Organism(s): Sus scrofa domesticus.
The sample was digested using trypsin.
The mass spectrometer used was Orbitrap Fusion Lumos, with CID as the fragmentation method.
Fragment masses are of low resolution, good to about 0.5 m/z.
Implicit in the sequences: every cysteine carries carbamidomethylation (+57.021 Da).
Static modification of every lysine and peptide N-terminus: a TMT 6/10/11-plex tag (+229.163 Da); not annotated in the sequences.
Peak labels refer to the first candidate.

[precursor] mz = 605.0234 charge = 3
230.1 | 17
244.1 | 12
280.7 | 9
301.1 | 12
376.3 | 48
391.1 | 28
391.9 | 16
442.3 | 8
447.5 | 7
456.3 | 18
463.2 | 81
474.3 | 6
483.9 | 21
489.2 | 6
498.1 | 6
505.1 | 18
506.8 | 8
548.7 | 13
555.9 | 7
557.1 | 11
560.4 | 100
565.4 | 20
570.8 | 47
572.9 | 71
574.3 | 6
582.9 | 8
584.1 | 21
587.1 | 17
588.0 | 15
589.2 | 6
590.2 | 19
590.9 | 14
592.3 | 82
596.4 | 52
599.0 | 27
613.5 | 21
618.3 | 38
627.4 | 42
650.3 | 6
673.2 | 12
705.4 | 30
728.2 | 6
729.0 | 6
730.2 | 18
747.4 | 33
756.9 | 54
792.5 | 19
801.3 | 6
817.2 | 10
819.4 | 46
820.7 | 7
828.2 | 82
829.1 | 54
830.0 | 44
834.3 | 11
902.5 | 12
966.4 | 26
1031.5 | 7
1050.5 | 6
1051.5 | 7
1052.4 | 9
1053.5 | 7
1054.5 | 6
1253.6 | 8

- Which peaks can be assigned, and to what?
  376.3 [y1 +K]; 463.2 [y2 +S]; 560.4 [y3 +P]; 280.7 [y3^2]; 801.3 [y5 +QL]; 902.5 [y6 +T]; 1031.5 [y7 +E]; 756.9 [y11^2]; 505.1 [y11^3]; 301.1 [b1 +A]; 456.3 [b6^2]; 506.8 [b7^2 +T]; 570.8 [b8^2 +Q]; 1253.6 [b9 +L]; 627.4 [b9^2]; 650.3 [b4-NH3]; 447.5 [b6-H2O^2]; 599.0 [parent-H2O^3]

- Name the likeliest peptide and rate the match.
  APLRDETQLPSK (99%)

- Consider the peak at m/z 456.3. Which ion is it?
  m/z 456.3 corresponds to b6^2, i.e. the first 6 residues (APLRDE), charge 2+.

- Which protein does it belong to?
  LIM domain 7 (LMO7, A0A8D1NKD2), residues 803 to 814; number of other genes with the same peptide: 17.